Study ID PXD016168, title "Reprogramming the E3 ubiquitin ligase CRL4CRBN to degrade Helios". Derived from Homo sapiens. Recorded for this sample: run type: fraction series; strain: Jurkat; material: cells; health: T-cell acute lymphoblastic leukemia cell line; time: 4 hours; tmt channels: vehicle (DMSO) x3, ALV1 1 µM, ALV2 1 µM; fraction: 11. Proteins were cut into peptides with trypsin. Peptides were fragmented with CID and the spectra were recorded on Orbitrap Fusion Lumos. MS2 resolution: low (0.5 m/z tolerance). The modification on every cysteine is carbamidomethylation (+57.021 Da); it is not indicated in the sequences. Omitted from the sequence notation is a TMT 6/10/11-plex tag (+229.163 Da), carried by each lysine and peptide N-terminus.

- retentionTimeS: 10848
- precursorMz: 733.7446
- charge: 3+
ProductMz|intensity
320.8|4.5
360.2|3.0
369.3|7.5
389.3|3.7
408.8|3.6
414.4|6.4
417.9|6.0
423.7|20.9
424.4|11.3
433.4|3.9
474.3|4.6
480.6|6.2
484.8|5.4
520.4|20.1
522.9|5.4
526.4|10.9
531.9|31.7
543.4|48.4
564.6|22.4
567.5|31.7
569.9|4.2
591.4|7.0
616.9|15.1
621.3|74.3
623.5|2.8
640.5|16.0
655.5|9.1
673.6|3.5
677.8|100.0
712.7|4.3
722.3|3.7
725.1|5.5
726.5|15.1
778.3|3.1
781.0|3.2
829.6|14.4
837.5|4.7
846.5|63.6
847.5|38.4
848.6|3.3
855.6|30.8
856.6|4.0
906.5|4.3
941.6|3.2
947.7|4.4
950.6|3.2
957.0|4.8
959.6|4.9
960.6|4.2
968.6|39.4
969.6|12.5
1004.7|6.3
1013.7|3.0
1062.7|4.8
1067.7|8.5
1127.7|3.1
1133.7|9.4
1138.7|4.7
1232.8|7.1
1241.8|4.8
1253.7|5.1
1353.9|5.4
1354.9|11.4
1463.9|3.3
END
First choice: GIQLADGGWLIPSNDGK
Reliability: 0.90
Competing matches: -
Mods: only the fixed ones; Share of listed intensity explained: 42%; Backbone bonds with an ion: 5 of 16; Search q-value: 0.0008; Source protein: Breast cancer type 2 susceptibility protein (BRCA2, P51587); Residues: 2578-2594; Measured neutral mass: 2198.212 Da
Annotated peaks:
- y6++, 423.7
- y2, 433.4
- b9++, 564.6
- b10++, 621.3
- b11++, 677.8
- y6-NH3, 829.6
- y6, 846.5
- y6 iso1, 847.5
- y16++, 957.0
- y7, 959.6
- b9, 1127.7
- b11, 1353.9